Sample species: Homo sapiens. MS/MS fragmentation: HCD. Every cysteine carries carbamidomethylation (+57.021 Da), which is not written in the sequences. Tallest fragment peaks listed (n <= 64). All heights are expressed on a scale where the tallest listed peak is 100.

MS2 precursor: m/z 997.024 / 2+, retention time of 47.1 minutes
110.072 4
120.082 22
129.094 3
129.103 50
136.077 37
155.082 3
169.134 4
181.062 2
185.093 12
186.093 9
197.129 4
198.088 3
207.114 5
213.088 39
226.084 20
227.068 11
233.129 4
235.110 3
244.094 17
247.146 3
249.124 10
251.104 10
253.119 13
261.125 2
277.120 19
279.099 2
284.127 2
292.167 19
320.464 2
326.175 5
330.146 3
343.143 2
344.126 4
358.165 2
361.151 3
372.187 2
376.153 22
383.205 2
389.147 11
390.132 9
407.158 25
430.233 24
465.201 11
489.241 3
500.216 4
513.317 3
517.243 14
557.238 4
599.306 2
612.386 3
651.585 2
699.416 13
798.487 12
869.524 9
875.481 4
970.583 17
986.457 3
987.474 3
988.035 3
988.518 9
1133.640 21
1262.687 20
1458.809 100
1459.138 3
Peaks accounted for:
136.077: imm Y
155.082: internal-GP
169.134: internal-PV-CO
197.129: internal-PV
226.084: b(2)-H2O+
227.068: b(2)-NH3+
244.094: b(2)+
251.104: internal-DY-CO
279.099: internal-DY
292.167: internal-YK
326.175: internal-PVE
383.205: y(4)-NH3+
389.147: b(3)-H2O+
390.132: b(3)-NH3+
407.158: b(3)+
465.201: internal-EYTA
513.317: y(5)+
517.243: b(4)-H2O+
612.386: y(6)+
699.416: y(7)+
798.487: y(8)+
869.524: y(9)+
875.481: y(16)++
970.583: y(10)+
988.518: parent-NH3++
1133.640: y(11)+
1262.687: y(12)+
1458.809: y(14)+
Peptide candidates:
#1 QDYKPVEYTAVSVLAGPR, probability 99%
PTMs: none | Formula: C90H141N23O28 | Calculated monoisotopic mass: 1992.0316 Da | Explained intensity: 58% | Cleavages seen: 11 of 17 | Protein: ADP-ribose pyrophosphatase, mitochondrial (NUDT9, Q9BW91) | Protein's organism: Homo sapiens | Precursor neutral mass: 1992.033 Da